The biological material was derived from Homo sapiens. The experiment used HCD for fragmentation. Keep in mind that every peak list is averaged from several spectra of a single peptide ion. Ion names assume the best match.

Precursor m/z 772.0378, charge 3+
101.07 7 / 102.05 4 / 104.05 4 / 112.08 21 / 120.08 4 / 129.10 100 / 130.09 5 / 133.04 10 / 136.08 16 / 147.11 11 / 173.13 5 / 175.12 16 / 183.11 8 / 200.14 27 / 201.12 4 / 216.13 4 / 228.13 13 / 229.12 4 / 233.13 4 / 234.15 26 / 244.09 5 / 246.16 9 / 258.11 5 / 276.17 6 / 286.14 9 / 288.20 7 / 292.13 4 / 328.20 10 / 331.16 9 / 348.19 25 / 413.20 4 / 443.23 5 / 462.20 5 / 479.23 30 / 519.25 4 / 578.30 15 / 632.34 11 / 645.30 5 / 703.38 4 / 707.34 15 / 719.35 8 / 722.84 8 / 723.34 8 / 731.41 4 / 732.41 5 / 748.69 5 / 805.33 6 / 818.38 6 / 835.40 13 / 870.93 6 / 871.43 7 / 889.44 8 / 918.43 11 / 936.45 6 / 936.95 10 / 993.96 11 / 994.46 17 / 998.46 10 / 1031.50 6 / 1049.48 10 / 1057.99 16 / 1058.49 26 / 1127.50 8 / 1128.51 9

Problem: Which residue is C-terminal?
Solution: K, that is, lysine.

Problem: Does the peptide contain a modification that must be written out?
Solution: Yes, namely carbamidomethylation on C7.

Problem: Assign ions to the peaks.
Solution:
101.07	Imm-Q
102.05	Imm-E
104.05	Imm-M
129.10	y1-H2O
130.09	y1-NH3
133.04	Imm-C(cam)
136.08	Imm-Y
147.11	y1
183.11	b2-NH3
200.14	b2
201.12	int. EV-CO
216.13	y2-H2O
229.12	int. EV
234.15	y2
244.09	int. QD
258.11	int. QE
292.13	int. YQ
328.20	b3
331.16	y3-NH3
348.19	y3
443.23	b4
462.20	y4-NH3
479.23	y4
578.30	y5
645.30	b6
707.34	y6
805.33	b7
818.38	y7-NH3
835.40	y7
870.93	y14^2
871.43	y14^2 M+1
936.45	y15^2
936.95	y15^2 M+1
993.96	y16^2
994.46	y16^2 M+1
998.46	y8
1031.50	b9
1049.48	y17-NH3^2
1057.99	y17^2
1058.49	y17^2 M+1
1127.50	y9
1128.51	y9 M+1

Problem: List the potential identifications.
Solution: AKQDMAC(cam)LIREYQEVMNSK
P(correct): 0.99

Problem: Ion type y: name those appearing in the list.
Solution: y1, y2, y3, y4, y5, y6, y7, y8, y9, y14, y15, y16 and y17.

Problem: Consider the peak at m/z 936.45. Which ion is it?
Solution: Identity of m/z 936.45: y15^2 - the last 15 residues (MACLIREYQEVMNSK), charge 2+.

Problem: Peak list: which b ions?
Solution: b2, b3, b4, b6, b7 and b9.

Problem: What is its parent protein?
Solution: Keratin, type II cuticular Hb3 (KRT83, P78385), residues 383 to 401; the same sequence is also encoded elsewhere (other genes: 3).